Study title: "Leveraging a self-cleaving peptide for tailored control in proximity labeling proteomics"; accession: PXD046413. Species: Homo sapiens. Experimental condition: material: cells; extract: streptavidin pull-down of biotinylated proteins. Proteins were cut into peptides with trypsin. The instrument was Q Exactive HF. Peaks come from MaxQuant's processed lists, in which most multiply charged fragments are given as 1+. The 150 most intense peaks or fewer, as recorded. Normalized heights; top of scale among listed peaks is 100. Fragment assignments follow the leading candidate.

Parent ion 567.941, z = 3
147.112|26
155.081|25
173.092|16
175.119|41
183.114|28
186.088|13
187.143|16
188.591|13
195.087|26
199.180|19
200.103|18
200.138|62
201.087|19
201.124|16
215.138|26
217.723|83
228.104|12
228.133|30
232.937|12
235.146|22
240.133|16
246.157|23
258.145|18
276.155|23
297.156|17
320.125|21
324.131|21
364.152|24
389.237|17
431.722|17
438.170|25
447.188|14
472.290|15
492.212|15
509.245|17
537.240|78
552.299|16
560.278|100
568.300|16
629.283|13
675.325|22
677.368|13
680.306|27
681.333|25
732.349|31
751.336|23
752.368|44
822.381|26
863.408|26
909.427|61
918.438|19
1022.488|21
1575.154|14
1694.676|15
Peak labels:
* 147.112 = y1
* 276.155 = y2
* 389.237 = y3
* 552.299 = y4
* 681.333 = y5
* 752.368 = y6
* 195.087 = b2
* 324.131 = b3
* 438.170 = b4
* 537.240 = b5
* 680.306 = b6
* 751.336 = b7
* 822.381 = b8
* 258.145 = y2-H2O
* 863.408 = y7-NH3
* 431.722 = y7-H2O++
* 509.245 = a5
* 364.152 = internal-AEY
* 492.212 = internal-QAEY
ID: GHENVE[+14.0157]AAQAEYIEK
Assignment confidence: fairly confident
Elemental formula: C73H112N20O27
Calculated mass: 1700.8006 Da
Explained intensity: 36%
Cleavages seen: 13 of 14
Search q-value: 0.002
Protein: Propionyl-CoA carboxylase beta chain, mitochondrial (PCCB, P05166)
Location: 475-489
Protein's organism: Homo sapiens
Measured neutral mass: 1700.801 Da